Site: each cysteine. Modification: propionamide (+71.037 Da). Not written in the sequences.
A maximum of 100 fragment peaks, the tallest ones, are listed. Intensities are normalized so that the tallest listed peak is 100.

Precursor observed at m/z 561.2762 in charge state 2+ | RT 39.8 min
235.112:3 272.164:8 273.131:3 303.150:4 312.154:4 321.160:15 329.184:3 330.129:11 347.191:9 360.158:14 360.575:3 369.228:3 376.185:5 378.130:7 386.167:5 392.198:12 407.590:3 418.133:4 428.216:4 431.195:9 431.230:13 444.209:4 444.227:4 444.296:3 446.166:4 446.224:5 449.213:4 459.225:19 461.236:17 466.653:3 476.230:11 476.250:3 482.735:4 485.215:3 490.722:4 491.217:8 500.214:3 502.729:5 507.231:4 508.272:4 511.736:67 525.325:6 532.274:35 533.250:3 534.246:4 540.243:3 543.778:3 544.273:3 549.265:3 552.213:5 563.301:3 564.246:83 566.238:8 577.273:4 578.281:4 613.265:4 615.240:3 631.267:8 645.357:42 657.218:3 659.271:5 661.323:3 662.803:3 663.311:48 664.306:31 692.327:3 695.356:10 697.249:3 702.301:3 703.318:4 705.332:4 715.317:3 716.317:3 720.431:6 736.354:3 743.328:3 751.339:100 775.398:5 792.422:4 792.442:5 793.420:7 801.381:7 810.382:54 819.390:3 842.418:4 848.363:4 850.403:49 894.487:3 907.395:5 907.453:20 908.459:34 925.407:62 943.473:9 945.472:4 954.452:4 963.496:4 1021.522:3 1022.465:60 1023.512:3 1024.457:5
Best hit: VPDFVGDACK (very high, 99%)
Mods: only the fixed ones | Chemical formula: C49H76N12O16S | Calculated mass: 1120.5223 Da | Precursor mass error: +13.9 ppm | Protein match: Major vault protein (MVP, Q14764) | Organism: Homo sapiens | Neutral mass: 1120.538 Da | Peptide ends: one end was not made by the enzyme
What each peak is: y5 564.246, y9^2 511.736, y8 925.407, y9 1022.465, y7 810.382, y6 663.311, b4 459.225, y2 321.160, int PDF 360.158, a4 431.230, y3 392.198, b8 801.381, y8-H2O 907.395, y9-H2O^2 502.729, y2-H2O 303.150, b3 312.154

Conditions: Sample source (organism): Homo sapiens. Sample conditions: material: cerebral cortex; clinical group: Alzheimer disease; extract: sarkosyl-insoluble fraction. Digestion protease: trypsin. The instrument used was timsTOF Pro.